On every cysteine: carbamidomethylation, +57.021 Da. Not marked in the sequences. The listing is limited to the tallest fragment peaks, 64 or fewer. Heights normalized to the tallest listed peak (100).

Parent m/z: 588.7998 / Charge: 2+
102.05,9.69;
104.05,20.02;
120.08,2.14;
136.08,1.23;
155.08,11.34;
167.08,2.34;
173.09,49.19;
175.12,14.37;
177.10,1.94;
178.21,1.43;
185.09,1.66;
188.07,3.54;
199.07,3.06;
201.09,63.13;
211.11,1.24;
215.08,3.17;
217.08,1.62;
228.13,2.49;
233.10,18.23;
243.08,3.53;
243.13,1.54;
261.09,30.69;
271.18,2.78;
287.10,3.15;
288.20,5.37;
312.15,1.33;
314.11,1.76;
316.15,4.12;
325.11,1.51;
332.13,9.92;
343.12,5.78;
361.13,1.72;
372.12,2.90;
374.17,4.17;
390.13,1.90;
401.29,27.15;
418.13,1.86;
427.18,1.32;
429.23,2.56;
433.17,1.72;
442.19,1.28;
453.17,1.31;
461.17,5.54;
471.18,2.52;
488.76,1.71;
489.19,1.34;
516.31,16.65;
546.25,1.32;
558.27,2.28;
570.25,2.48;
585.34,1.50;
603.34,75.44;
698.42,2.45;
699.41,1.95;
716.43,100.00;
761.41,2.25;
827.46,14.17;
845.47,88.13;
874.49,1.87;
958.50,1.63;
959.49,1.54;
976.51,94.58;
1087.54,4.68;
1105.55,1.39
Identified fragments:
- 102.05: imm E
- 104.05: imm M
- 173.09: a2
- 175.12: y1
- 201.09: b2
- 233.10: EM-CO internal
- 243.08: EM-H2O internal
- 243.13: EL internal
- 261.09: EM internal
- 271.18: y2-NH3
- 288.20: y2
- 314.11: b3-H2O
- 316.15: LSD internal
- 332.13: b3
- 372.12: EME-H2O internal
- 374.17: MEL internal
- 390.13: EME internal
- 401.29: y3
- 429.23: LSDL internal
- 433.17: a4
- 461.17: b4
- 488.76: y8^2
- 516.31: y4
- 585.34: y5-H2O
- 603.34: y5
- 698.42: y6-H2O
- 716.43: y6
- 827.46: y7-H2O
- 845.47: y7
- 958.50: y8-H2O
- 959.49: y8-NH3
- 976.51: y8
- 1087.54: y9-H2O
- 1105.55: y9
Assignment: AEMELSDLIR, probability 99%
Modified residues: none; Bond coverage: 9 of 9; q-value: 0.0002; Observed mass: 1175.585 Da; Order not shown by the fragments: none

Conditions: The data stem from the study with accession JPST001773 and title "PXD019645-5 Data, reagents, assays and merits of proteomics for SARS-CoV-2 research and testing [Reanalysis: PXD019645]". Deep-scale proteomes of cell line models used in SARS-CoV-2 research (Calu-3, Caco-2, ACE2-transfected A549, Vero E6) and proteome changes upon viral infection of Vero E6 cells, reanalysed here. The proteins underwent trypsin digestion. The instrument was Orbitrap Fusion Lumos.